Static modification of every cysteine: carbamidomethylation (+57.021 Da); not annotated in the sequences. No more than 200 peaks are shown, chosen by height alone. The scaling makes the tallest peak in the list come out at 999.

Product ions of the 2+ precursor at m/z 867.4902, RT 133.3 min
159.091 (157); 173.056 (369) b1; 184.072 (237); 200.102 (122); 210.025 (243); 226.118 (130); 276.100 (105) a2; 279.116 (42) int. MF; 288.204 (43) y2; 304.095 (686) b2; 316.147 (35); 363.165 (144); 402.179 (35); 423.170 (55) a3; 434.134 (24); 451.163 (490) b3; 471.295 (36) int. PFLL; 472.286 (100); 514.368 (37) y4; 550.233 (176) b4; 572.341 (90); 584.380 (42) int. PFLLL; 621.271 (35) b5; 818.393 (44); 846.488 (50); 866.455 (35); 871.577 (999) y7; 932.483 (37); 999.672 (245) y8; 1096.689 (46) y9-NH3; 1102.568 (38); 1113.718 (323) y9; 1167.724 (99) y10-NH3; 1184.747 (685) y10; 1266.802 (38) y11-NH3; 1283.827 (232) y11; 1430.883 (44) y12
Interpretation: (carb)-EMFVANKPFLLLIR
Certainty: 90%
Chemical formula: C82H132N20O19S | Mass error: -2.3 ppm | Matched intensity: 76% | Cleavages seen: 9 of 13 | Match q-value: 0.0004

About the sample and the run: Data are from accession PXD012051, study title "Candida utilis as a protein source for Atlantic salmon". Sample origin: Salmo salar. Sample details: material: blood plasma. Proteolytic enzyme: trypsin. Data acquired on Q Exactive.